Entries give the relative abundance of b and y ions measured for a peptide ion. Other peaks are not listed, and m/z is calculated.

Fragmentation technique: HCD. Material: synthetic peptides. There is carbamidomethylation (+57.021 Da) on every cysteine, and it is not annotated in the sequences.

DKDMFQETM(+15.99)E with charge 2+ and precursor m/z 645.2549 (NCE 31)
148.060   66% (y(1)+)
244.129   23% (b(2)+)
295.096   100% (y(2)+)
359.156   44% (b(3)+)
383.165   4% (b(6)++)
396.144   55% (y(3)+)
447.687   7% (b(7)++)
490.197   42% (b(4)+)
498.211   5% (b(8)++)
525.186   9% (y(4)+)
637.265   34% (b(5)+)
653.245   21% (y(5)+)
765.324   25% (b(6)+)
800.313   6% (y(6)+)
894.366   22% (b(7)+)
995.414   18% (b(8)+)

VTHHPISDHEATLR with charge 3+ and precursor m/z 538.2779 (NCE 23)
175.119   7% (y(1)+)
201.123   9% (b(2)+)
338.182   27% (b(3)+)
343.193   1% (b(6)++)
363.698   23% (y(6)++)
389.251   2% (y(3)+)
421.212   4% (y(7)++)
444.222   6% (b(8)++)
460.288   21% (y(4)+)
464.728   10% (y(8)++)
475.241   21% (b(4)+)
512.752   20% (b(9)++)
521.270   4% (y(9)++)
569.796   100% (y(10)++)
577.273   24% (b(10)++)
589.330   20% (y(5)+)
612.791   4% (b(11)++)
638.326   72% (y(11)++)
663.315   1% (b(12)++)
685.378   2% (b(6)+)
706.855   27% (y(12)++)
719.857   1% (b(13)++)
726.389   4% (y(6)+)
757.379   6% (y(13)++)
772.410   1% (b(7)+)
887.437   7% (b(8)+)
928.448   6% (y(8)+)
1041.532   2% (y(9)+)
1138.585   4% (y(10)+)

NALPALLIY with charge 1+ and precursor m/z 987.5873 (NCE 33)
186.087   24% (b(2)+)
295.165   8% (y(2)+)
299.171   100% (b(3)+)
396.224   15% (b(4)+)
408.249   2% (y(3)+)
467.261   46% (b(5)+)
521.333   2% (y(4)+)
580.345   86% (b(6)+)
689.423   27% (y(6)+)
693.429   58% (b(7)+)
802.507   3% (y(7)+)
806.513   6% (b(8)+)

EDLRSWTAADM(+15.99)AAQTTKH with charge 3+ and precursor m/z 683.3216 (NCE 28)
156.077   100% (y(1)+)
245.077   5% (b(2)+)
284.172   14% (y(2)+)
307.666   5% (y(5)++)
343.185   18% (y(6)++)
378.704   14% (y(7)++)
385.219   14% (y(3)+)
444.714   5% (b(7)++)
452.221   41% (y(8)++)
480.233   14% (b(8)++)
486.267   32% (y(4)+)
509.735   27% (y(9)++)
514.262   5% (b(4)+)
515.751   5% (b(9)++)
545.253   23% (y(10)++)
573.265   41% (b(10)++)
580.772   9% (y(11)++)
601.294   5% (b(5)+)
614.326   36% (y(5)+)
646.782   36% (b(11)++)
682.301   14% (b(12)++)
685.363   68% (y(6)+)
756.400   55% (y(7)+)
787.373   18% (b(6)+)
888.421   32% (b(7)+)
903.435   18% (y(8)+)
959.458   55% (b(8)+)
1018.462   23% (y(9)+)
1030.495   36% (b(9)+)
1089.499   9% (y(10)+)
1145.522   45% (b(10)+)
1292.558   9% (b(11)+)
1434.632   5% (b(13)+)

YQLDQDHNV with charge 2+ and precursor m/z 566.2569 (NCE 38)
232.129   17% (y(2)+)
292.129   100% (b(2)+)
369.188   72% (y(3)+)
405.213   3% (b(3)+)
484.215   28% (y(4)+)
612.274   18% (y(5)+)
727.301   43% (y(6)+)
840.385   60% (y(7)+)

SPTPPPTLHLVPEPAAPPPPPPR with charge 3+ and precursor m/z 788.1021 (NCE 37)
175.119   8% (y(1)+)
185.092   25% (b(2)+)
233.642   10% (y(4)++)
272.172   3% (y(2)+)
282.169   25% (y(5)++)
286.140   8% (b(3)+)
330.695   46% (y(6)++)
369.224   9% (y(3)+)
379.221   55% (y(7)++)
464.748   5% (b(9)++)
466.277   25% (y(4)+)
521.290   3% (b(10)++)
563.330   62% (y(5)+)
660.383   58% (y(6)+)
732.398   4% (b(14)++)
757.436   100% (y(7)+)
791.430   3% (b(8)+)
828.473   15% (y(8)+)
899.510   9% (y(9)+)
900.488   4% (b(18)++)
928.489   5% (b(9)+)
990.557   4% (y(19)++)
996.562   31% (y(10)+)
1039.083   6% (y(20)++)
1041.573   11% (b(10)+)
1140.641   15% (b(11)+)
1222.658   44% (y(12)+)
1321.726   11% (y(13)+)
1434.810   3% (y(14)+)

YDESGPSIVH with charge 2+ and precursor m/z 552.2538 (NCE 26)
156.077   24% (y(1)+)
255.145   24% (y(2)+)
276.661   4% (y(5)++)
279.098   100% (b(2)+)
305.171   5% (y(6)++)
348.687   1% (y(7)++)
368.229   6% (y(3)+)
408.140   31% (b(3)+)
413.209   3% (y(8)++)
455.261   5% (y(4)+)
470.722   2% (y(9)++)
495.172   11% (b(4)+)
552.314   35% (y(5)+)
609.336   71% (y(6)+)
696.367   86% (y(7)+)
825.410   75% (y(8)+)
849.362   1% (b(8)+)
940.437   56% (y(9)+)
948.431   2% (b(9)+)

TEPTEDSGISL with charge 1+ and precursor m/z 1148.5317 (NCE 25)
231.098   2% (b(2)+)
328.150   10% (b(3)+)
476.271   2% (y(5)+)
558.241   6% (b(5)+)
591.298   3% (y(6)+)
673.268   8% (b(6)+)
720.341   4% (y(7)+)
760.300   11% (b(7)+)
817.321   25% (b(8)+)
918.441   100% (y(9)+)
930.405   68% (b(9)+)
1017.437   17% (b(10)+)
1047.484   1% (y(10)+)

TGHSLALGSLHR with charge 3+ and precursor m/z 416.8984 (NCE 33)
156.593   6% (y(2)++)
159.076   1% (b(2)+)
175.119   30% (y(1)+)
213.135   6% (y(3)++)
256.651   8% (y(4)++)
285.161   12% (y(5)++)
296.135   9% (b(3)+)
312.178   33% (y(2)+)
341.703   4% (y(6)++)
383.167   9% (b(4)+)
425.262   20% (y(3)+)
469.259   1% (b(10)++)
496.251   13% (b(5)+)
512.294   25% (y(4)+)
545.809   1% (y(10)++)
567.289   36% (b(6)+)
569.315   100% (y(5)+)
680.373   2% (b(7)+)
682.399   15% (y(6)+)
737.394   2% (b(8)+)
753.437   7% (y(7)+)
824.426   1% (b(9)+)
866.521   1% (y(8)+)
953.553   2% (y(9)+)

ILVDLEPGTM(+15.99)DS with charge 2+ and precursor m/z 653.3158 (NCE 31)
106.050   3% (y(1)+)
221.077   9% (y(2)+)
227.175   35% (b(2)+)
326.244   3% (b(3)+)
368.112   9% (y(3)+)
441.271   16% (b(4)+)
469.160   2% (y(4)+)
526.181   2% (y(5)+)
554.355   3% (b(5)+)
623.234   100% (y(6)+)
683.397   6% (b(6)+)
752.277   3% (y(7)+)
938.519   1% (b(9)+)

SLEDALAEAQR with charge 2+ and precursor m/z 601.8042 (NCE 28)
175.119   7% (y(1)+)
201.123   59% (b(2)+)
303.178   8% (y(2)+)
330.166   12% (b(3)+)
344.193   1% (y(6)++)
374.215   22% (y(3)+)
445.193   12% (b(4)+)
501.746   4% (y(9)++)
503.257   40% (y(4)+)
516.230   18% (b(5)+)
558.288   2% (y(10)++)
574.294   100% (y(5)+)
629.314   6% (b(6)+)
687.378   53% (y(6)+)
700.351   3% (b(7)+)
758.416   27% (y(7)+)
873.442   45% (y(8)+)
1002.485   51% (y(9)+)

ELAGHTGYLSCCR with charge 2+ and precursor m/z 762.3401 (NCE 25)
175.119   11% (y(1)+)
243.134   10% (b(2)+)
335.150   6% (y(2)+)
495.180   14% (y(3)+)
508.251   47% (b(5)+)
577.247   43% (y(9)++)
582.212   33% (y(4)+)
605.758   47% (y(10)++)
609.299   34% (b(6)+)
641.277   89% (y(11)++)
666.321   5% (b(7)+)
695.296   28% (y(5)+)
697.819   25% (y(12)++)
829.384   12% (b(8)+)
858.360   15% (y(6)+)
915.381   74% (y(7)+)
942.468   13% (b(9)+)
1016.429   100% (y(8)+)
1029.500   8% (b(10)+)
1153.488   12% (y(9)+)
1210.509   16% (y(10)+)
1281.546   8% (y(11)+)

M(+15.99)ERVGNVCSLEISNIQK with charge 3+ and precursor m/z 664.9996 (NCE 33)
147.113   26% (y(1)+)
275.171   26% (y(2)+)
352.163   26% (b(6)++)
388.255   11% (y(3)+)
401.697   37% (b(7)++)
433.186   6% (b(3)+)
481.713   3% (b(8)++)
502.298   17% (y(4)+)
525.229   3% (b(9)++)
532.255   9% (b(4)+)
589.330   74% (y(5)+)
702.414   71% (y(6)+)
703.319   100% (b(6)+)
802.388   77% (b(7)+)
803.372   29% (b(14)++)
831.457   89% (y(7)+)
944.541   31% (y(8)+)
962.418   20% (b(8)+)
1031.573   34% (y(9)+)
1049.450   23% (b(9)+)
1162.534   3% (b(10)+)
1191.604   11% (y(10)+)
1291.577   6% (b(11)+)

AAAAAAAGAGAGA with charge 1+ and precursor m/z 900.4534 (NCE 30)
143.081   2% (b(2)+)
147.076   2% (y(2)+)
214.119   16% (b(3)+)
218.114   2% (y(3)+)
275.135   6% (y(4)+)
285.156   40% (b(4)+)
346.172   4% (y(5)+)
356.193   73% (b(5)+)
403.194   11% (y(6)+)
427.230   100% (b(6)+)
474.231   20% (y(7)+)
498.267   34% (b(7)+)
545.268   9% (y(8)+)
555.289   67% (b(8)+)
616.305   3% (y(9)+)
626.326   23% (b(9)+)
683.347   31% (b(10)+)
754.384   8% (b(11)+)
811.406   3% (b(12)+)